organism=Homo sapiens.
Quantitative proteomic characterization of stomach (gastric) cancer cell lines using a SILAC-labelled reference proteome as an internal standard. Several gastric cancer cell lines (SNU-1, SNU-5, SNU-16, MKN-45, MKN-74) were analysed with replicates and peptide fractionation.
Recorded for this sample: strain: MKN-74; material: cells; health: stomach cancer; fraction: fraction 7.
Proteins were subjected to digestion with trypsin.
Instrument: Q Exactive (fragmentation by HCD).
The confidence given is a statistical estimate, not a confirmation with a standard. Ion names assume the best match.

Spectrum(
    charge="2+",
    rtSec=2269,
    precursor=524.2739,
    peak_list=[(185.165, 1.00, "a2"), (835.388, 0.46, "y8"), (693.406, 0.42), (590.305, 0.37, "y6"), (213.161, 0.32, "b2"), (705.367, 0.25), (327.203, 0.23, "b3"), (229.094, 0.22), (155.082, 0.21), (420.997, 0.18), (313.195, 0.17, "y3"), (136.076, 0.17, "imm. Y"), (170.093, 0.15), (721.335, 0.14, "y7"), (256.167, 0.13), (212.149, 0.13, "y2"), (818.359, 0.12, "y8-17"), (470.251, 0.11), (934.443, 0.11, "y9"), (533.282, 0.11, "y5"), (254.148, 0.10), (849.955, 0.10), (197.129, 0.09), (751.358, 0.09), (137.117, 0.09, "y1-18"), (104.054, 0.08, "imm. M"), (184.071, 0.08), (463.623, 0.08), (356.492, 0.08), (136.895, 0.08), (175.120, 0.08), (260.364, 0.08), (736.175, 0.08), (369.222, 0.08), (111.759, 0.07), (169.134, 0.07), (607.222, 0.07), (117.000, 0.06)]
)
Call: LVNMGGYTGK[Label:13C(6)15N(2)]
Assignment confidence: 99%
Modifications: a heavy SILAC label on K10
Chemical formula: C39[13C]6H74N10[15N]2O14S
Monoisotopic mass: 1046.5310 Da
Precursor mass error: +2.1 ppm
Explained intensity: 54%
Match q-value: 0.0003
Measured neutral mass: 1046.533 Da
Order not shown by the fragments: G6-Y7, G9-K10